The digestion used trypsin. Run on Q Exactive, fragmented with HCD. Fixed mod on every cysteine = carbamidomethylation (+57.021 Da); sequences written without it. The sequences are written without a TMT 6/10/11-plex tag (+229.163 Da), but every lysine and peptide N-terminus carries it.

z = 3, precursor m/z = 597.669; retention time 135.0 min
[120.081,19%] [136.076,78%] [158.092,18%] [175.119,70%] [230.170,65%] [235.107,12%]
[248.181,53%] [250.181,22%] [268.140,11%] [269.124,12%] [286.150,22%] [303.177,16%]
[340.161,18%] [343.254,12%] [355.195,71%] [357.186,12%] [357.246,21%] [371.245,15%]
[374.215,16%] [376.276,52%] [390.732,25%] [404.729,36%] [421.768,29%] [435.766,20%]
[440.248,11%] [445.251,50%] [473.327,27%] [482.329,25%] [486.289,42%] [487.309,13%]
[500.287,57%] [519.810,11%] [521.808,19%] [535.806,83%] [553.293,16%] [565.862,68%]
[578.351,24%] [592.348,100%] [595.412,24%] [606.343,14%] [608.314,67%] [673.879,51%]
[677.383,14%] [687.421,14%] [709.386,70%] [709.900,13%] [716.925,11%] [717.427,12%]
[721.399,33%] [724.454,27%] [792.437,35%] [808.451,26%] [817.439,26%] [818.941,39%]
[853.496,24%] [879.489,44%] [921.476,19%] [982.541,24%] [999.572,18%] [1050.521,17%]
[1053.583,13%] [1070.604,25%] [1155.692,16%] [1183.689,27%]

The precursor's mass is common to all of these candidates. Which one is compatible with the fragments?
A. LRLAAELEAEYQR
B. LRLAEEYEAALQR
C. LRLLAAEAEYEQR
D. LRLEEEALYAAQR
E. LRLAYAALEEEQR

D; LRLEEEALYAAQR. How many b and y ions match? 4 for A, 4 for B, 4 for C, 20 for D and 4 for E.

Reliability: 99%
Fragment assignments: {"136.08": "imm Y", "158.09": "y1-17", "175.12": "y1", "230.17": "tag ion", "235.11": "int(YA)", "250.18": "b2^2", "286.15": "y2-17", "303.18": "y2", "343.25": "b1", "357.19": "y3-17", "371.25": "b4^2", "374.22": "y3", "435.77": "b5^2", "445.25": "y4", "482.33": "b2-17", "500.29": "b6^2", "535.81": "b7^2", "592.35": "b8^2", "595.41": "b3-17", "608.31": "y5", "673.88": "b9^2", "721.40": "y6", "724.45": "b4-17", "792.44": "y7", "853.50": "b5-17", "921.48": "y8", "982.54": "b6-17", "999.57": "b6", "1050.52": "y9", "1053.58": "b7-17", "1070.60": "b7", "1155.69": "a8", "1183.69": "b8"}